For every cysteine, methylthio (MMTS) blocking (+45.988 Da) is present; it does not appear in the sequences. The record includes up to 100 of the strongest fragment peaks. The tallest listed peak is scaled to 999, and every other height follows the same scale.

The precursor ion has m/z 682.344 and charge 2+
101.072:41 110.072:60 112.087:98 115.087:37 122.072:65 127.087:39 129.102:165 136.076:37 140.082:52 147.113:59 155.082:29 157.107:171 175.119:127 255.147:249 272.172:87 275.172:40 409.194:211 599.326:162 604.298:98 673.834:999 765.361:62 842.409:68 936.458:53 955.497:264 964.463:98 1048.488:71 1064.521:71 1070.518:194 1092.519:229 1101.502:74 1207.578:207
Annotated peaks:
ion	m/z
immonium Q	101.072
immonium H	110.072
immonium R-NH3	112.087
y_1-H2O	157.107
y_1	175.119
y_2-NH3	255.147
y_2	272.172
b_3	409.194
y_6	599.326
y_11^2+	604.298
precursor-NH3^2+	673.834
b_6	765.361
y_8	842.409
y_9	955.497
b_9	964.463
a_10	1064.521
y_10	1070.518
b_10	1092.519
y_11	1207.578
Match: RHDINEGAAQPR
Conf.: 99%
Modified residues: none; Explained intensity: 83%; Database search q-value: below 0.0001; From protein: EF hand-containing protein 1 (Q49B65); Protein's organism: Gallus gallus; Neutral mass: 1362.673 Da; Residues the ladder does not order: N5-E6, G7-A9

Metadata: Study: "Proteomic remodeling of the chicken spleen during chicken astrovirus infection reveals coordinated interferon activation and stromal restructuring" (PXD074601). Sampled organism(s): Gallus gallus. The protease used was trypsin. Acquisition instrument: Q Exactive.